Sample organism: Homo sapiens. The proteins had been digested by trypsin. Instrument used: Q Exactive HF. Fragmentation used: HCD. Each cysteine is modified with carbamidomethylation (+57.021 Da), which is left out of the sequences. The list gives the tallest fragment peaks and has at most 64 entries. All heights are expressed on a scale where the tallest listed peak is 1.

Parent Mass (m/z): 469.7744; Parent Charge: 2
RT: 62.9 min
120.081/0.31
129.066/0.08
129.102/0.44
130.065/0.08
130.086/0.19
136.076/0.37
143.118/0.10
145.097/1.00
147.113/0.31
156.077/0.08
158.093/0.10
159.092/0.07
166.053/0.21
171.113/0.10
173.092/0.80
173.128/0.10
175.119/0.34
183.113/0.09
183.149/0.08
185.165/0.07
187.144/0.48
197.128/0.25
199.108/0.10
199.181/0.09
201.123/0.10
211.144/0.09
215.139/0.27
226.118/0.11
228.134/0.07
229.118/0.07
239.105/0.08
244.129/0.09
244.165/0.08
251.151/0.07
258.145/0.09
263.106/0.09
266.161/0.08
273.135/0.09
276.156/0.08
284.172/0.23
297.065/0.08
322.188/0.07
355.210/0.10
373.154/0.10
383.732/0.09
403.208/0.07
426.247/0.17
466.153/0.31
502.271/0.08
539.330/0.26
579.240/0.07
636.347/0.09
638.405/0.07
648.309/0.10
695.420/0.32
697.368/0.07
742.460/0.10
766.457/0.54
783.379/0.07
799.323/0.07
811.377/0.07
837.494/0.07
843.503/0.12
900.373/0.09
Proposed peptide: TAAGVLAAHK
Assignment confidence: 99%
Alternative assignments: nothing close
Formula: C41H71N13O12
Theoretical neutral mass: 937.5345 Da
Precursor error: -0.3 ppm
Explained intensity: 46%
Cleavages seen: 8 of 9
Specificity: one end was not made by the enzyme
Annotation:
120.081/0.31 <unknown>
129.066/0.08 <internal-AG>
129.102/0.44 <y(1)-H2O>
130.065/0.08 <unknown>
130.086/0.19 <y(1)-NH3>
136.076/0.37 <unknown>
143.118/0.10 <unknown>
145.097/1.00 <a(2)>
147.113/0.31 <y(1)>
156.077/0.08 <unknown>
158.093/0.10 <unknown>
159.092/0.07 <unknown>
166.053/0.21 <unknown>
171.113/0.10 <unknown>
173.092/0.80 <b(2)>
173.128/0.10 <unknown>
175.119/0.34 <unknown>
183.113/0.09 <unknown>
183.149/0.08 <unknown>
185.165/0.07 <unknown>
187.144/0.48 <unknown>
197.128/0.25 <unknown>
199.108/0.10 <unknown>
199.181/0.09 <unknown>
201.123/0.10 <unknown>
211.144/0.09 <unknown>
215.139/0.27 <unknown>
226.118/0.11 <b(3)-H2O>
228.134/0.07 <internal-AGV>
229.118/0.07 <unknown>
239.105/0.08 <unknown>
244.129/0.09 <b(3)>
244.165/0.08 <unknown>
251.151/0.07 <unknown>
258.145/0.09 <unknown>
263.106/0.09 <unknown>
266.161/0.08 <y(2)-H2O>
273.135/0.09 <unknown>
276.156/0.08 <unknown>
284.172/0.23 <y(2)>
297.065/0.08 <unknown>
322.188/0.07 <unknown>
355.210/0.10 <y(3)>
373.154/0.10 <unknown>
383.732/0.09 <y(8)^2+>
403.208/0.07 <unknown>
426.247/0.17 <y(4)>
466.153/0.31 <unknown>
502.271/0.08 <unknown>
539.330/0.26 <y(5)>
579.240/0.07 <unknown>
636.347/0.09 <unknown>
638.405/0.07 <unknown>
648.309/0.10 <unknown>
695.420/0.32 <y(7)>
697.368/0.07 <unknown>
742.460/0.10 <unknown>
766.457/0.54 <y(8)>
783.379/0.07 <unknown>
799.323/0.07 <unknown>
811.377/0.07 <unknown>
837.494/0.07 <y(9)>
843.503/0.12 <unknown>
900.373/0.09 <unknown>